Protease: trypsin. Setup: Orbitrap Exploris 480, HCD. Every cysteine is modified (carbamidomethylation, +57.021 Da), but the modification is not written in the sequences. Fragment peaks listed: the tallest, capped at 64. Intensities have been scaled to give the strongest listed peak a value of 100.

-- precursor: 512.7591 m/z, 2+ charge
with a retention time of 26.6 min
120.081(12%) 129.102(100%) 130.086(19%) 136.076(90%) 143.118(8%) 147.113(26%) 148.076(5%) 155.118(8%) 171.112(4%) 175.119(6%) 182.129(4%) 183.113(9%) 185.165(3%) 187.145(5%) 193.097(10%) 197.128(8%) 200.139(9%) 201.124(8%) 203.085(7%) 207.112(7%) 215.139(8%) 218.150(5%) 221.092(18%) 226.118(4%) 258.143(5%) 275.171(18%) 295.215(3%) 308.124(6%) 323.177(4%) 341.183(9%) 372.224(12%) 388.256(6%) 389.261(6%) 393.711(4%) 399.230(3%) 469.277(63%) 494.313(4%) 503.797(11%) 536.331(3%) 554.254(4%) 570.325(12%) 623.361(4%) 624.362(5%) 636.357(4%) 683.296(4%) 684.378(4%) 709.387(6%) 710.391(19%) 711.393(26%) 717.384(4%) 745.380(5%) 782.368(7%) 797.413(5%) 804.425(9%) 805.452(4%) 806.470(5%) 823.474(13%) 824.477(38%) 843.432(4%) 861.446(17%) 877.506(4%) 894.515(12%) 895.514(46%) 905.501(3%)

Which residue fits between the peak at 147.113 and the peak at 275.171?
It works out to 128.058, which fits glutamine (Q) (residue mass 128.059).

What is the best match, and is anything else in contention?
YGSFTPPQK
Probability: 99%

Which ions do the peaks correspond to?
y1-H2O at 129.102; immonium Y at 136.076; y4 at 469.277; y1 at 147.113; y1-NH3 at 130.086; y2 at 275.171; b2 at 221.092; y8 at 861.446; y5 at 570.325; y3 at 372.224; immonium F at 120.081; a2 at 193.097; y7 at 804.425; b3 at 308.124; y2-NH3 at 258.143; y7-H2O(2+) at 393.711; y8-H2O at 843.432; internal PQ at 226.118